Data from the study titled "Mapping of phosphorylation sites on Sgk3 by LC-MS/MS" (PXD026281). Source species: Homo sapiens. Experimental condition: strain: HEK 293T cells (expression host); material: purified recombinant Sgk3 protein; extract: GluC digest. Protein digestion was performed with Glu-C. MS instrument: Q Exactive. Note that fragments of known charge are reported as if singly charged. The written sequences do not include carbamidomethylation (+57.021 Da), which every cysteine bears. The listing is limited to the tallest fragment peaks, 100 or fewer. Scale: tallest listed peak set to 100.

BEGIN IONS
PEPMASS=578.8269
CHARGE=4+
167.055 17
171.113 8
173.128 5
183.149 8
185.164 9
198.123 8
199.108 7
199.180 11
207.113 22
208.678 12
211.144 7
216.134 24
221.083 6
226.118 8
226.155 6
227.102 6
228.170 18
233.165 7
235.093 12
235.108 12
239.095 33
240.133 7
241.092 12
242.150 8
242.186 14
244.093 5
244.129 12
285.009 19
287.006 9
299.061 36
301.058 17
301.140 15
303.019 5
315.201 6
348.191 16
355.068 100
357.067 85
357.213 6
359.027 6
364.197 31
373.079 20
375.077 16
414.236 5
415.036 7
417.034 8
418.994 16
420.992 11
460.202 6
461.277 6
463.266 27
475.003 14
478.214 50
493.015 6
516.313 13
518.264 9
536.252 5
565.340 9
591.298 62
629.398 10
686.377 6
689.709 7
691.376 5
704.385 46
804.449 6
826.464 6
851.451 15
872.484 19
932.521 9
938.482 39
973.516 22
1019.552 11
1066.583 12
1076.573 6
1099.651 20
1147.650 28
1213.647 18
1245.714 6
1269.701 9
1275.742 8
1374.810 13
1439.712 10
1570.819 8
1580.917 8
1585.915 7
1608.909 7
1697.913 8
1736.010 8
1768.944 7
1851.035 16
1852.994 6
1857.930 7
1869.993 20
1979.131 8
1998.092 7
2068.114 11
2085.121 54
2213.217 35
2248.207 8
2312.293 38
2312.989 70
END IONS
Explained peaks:
211.144 → b2-NH3
228.170 → b2
235.093 → y2
315.201 → b3
348.191 → int SFL
357.213 → int LKD
460.202 → y4-H2O
461.277 → int SFLL
478.214 → y4
591.298 → y5
686.377 → y6-H2O
704.385 → y6
851.451 → y7
938.482 → y8
1066.583 → y9
1099.651 → b10
1213.647 → y10
1374.810 → b12
1439.712 → y12-NH3
1580.917 → a14
1608.909 → b14
1697.913 → y14
1768.944 → y15
1869.993 → y16
1998.092 → y17
2085.121 → y18
2213.217 → y19
2312.293 → parent
Top candidate: VKSKTAKLQDFKSFLLKDSE (0.99)
Elemental formula: C105H174N26O32; Monoisotopic mass: 2311.2787 Da; Bonds covered: 14 of 19; Species: Homo sapiens; Observed mass: 2311.278 Da; Residues the ladder does not order: K7-D10, K17-D18, S19-E20